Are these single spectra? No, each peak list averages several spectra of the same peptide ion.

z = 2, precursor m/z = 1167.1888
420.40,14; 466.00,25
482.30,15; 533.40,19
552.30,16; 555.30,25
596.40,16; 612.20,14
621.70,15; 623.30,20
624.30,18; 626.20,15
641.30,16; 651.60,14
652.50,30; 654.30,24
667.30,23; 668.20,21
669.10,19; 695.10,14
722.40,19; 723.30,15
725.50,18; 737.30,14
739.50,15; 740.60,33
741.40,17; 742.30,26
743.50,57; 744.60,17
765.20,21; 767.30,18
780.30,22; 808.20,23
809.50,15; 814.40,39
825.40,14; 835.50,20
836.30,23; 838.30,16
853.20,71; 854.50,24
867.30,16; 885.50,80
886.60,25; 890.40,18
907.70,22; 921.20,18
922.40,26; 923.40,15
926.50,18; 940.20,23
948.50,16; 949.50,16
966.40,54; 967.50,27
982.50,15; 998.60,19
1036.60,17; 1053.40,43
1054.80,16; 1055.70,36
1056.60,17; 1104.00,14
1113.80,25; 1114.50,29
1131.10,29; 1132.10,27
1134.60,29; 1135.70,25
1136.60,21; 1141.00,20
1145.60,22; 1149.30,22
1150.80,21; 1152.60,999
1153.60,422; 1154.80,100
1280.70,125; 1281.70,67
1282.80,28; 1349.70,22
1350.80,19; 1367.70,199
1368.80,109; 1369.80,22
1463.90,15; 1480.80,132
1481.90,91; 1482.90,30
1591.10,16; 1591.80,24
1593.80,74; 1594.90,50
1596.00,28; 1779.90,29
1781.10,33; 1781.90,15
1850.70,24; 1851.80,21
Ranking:
1. AQVALAWLLSKPGIAAPIIGTSR - 99%
Chemical formula: C108H181N29O28; Theoretical neutral mass: 2332.3631 Da; Protein: 1-deoxyxylulose-5-phosphate synthase YajO (yajO, P77735); Location: 266-288; Protein's organism: Escherichia coli
What each peak is: 743.50 y7; 744.60 y7 iso1; 814.40 y8; 835.50 b8-18; 836.30 b8-17; 885.50 y9; 886.60 y9 iso1; 966.40 b9; 967.50 b9 iso1; 1053.40 b10; 1055.70 y11; 1056.60 y11 iso1; 1134.60 y12-18; 1152.60 y12; 1153.60 y12 iso1; 1280.70 y13; 1281.70 y13 iso1; 1349.70 y14-18; 1350.80 y14-18 iso1; 1367.70 y14; 1368.80 y14 iso1; 1480.80 y15; 1481.90 y15 iso1; 1593.80 y16; 1594.90 y16 iso1; 1779.90 y17; 1781.10 y17 iso1

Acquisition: The sample was obtained from Escherichia coli. The method of fragmentation was CID. Fragment tolerance: 0.5 m/z.